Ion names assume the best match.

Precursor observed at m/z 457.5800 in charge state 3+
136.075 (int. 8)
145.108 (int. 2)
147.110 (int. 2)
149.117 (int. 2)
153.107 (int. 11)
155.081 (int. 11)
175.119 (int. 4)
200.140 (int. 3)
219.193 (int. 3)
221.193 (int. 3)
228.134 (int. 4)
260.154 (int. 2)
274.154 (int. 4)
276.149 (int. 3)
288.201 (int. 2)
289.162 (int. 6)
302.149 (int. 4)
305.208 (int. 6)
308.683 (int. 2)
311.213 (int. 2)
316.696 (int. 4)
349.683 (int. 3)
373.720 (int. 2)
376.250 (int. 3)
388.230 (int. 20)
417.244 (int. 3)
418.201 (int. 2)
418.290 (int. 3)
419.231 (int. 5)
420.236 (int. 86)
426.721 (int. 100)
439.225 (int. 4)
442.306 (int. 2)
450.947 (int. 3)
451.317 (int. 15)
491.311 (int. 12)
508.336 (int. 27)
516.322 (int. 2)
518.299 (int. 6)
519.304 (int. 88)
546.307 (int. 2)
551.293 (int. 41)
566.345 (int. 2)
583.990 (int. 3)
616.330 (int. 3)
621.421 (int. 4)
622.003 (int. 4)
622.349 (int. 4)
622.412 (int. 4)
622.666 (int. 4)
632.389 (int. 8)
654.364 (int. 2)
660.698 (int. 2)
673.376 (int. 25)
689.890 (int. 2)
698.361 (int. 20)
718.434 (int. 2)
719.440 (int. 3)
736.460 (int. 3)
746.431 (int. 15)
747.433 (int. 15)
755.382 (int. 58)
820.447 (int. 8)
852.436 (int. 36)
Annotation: y1 +R 175.12 | y2 +N 289.16 | y3 +V 388.23 | y4 +Y 551.29 | y4^2 276.15 | y5 +F 698.36 | y5^2 349.68 | y6 +G 755.38 | y7 +P 852.44 | y7^2 426.72 | b1 +[+304.2054]-D 420.24 | b2 +V 519.30 | b4 +PG 673.38 | b5 +F 820.45 | y7-17^2 418.20 | a2 491.31 | internal-PG 155.08 | internal-PGF 302.15 | imm. Y 136.08
Proposed peptide: [+304.2054]-DVPGFYVNR
Probability correct: 99%
Mods: an iTRAQ 8-plex tag on the N-terminus; Monoisotopic mass: 1369.7297 Da; Error: -8.4 ppm; Matched intensity: 72%; Bond coverage: 8 of 8; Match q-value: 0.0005; Source protein: enoyl-CoA hydratase (PTTT1_LOCUS37933, A0A8J9SSE8); Location: 465-473; Taxon: Phaeodactylum tricornutum; Measured neutral mass: 1369.718 Da

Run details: Sample source (organism): Phaeodactylum tricornutum. Conditions of this sample: material: cells. The proteins had been digested by trypsin. What were the spectra measured on? LTQ Orbitrap Velos.